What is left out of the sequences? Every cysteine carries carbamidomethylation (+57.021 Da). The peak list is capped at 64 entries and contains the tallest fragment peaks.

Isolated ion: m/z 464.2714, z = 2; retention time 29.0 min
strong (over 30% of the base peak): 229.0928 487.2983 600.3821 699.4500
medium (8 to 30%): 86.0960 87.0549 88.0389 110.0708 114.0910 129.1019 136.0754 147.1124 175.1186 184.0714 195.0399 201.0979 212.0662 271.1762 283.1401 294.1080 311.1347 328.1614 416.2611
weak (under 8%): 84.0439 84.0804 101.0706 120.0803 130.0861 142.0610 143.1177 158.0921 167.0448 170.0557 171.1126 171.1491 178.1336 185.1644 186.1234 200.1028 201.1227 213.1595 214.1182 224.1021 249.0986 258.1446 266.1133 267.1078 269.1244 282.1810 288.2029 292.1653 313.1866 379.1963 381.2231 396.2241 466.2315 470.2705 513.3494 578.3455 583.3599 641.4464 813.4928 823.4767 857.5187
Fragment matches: [(84.0439, "immonium Q-NH3"), (86.0960, "immonium L/I"), (87.0549, "a1"), (101.0706, "immonium Q"), (158.0921, "y1-NH3"), (175.1186, "y1"), (185.1644, "int(VI-CO)"), (186.1234, "int(NV-CO)"), (200.1028, "int(AQ)"), (201.0979, "a2"), (212.0662, "b2-NH3"), (213.1595, "int(VI)"), (214.1182, "int(NV)"), (229.0928, "b2"), (271.1762, "y2-NH3"), (288.2029, "y2"), (311.1347, "b3-NH3"), (313.1866, "int(IAQ)"), (328.1614, "b3"), (416.2611, "y3"), (470.2705, "y4-NH3"), (487.2983, "y4"), (583.3599, "y5-NH3"), (600.3821, "y5"), (699.4500, "y6"), (813.4928, "y7")]
Hits:
* NNVIAQLR, 99%
Modifications: none
Molecular formula: C39H70N14O12
Intensity explained: 68%
Bond coverage: 7 of 7
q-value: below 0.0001
Precursor neutral mass: 926.528 Da
Order taken from the database: none

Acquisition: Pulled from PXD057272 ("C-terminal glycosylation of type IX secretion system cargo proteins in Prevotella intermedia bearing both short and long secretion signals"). Sample: Prevotella intermedia ATCC 25611 = DSM 20706. Sample conditions: strain: ATCC 25611; medium: brain-heart infusion and tryptic soy broth with hemin, vitamin K and cysteine; time: 24 h growth. Protein digestion was performed with trypsin. Source instrument: Orbitrap Fusion Lumos.